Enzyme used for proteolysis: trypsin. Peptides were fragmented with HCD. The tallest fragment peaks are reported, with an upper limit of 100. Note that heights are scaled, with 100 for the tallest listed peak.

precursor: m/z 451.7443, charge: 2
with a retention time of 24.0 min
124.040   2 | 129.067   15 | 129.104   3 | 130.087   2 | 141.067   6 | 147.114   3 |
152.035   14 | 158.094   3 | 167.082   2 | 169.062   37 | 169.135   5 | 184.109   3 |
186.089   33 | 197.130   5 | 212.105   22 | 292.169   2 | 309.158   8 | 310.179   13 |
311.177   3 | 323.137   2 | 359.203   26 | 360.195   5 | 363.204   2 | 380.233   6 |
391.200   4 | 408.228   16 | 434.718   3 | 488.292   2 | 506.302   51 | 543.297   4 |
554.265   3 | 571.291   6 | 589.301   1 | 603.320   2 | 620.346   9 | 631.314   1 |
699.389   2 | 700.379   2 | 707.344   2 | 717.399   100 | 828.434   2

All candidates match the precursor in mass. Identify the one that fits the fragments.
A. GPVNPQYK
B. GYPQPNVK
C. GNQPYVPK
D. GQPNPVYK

D, peptide GQPNPVYK.

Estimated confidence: 99%
Fragment annotation:
mz,ion
147.114,y1
310.179,y2
506.302,y4
620.346,y5
717.399,y6
359.203,y6²⁺
186.089,b2
129.104,y1-H2O
130.087,y1-NH3
292.169,y2-H2O
488.292,y4-H2O
603.320,y5-NH3
700.379,y6-NH3
828.434,y7-NH3
169.062,b2-NH3
158.094,a2
169.135,int PV-CO
184.109,int PN-CO
197.130,int PV
212.105,int PN
309.158,int PNP
360.195,int PVY
408.228,int PNPV
571.291,int PNPVY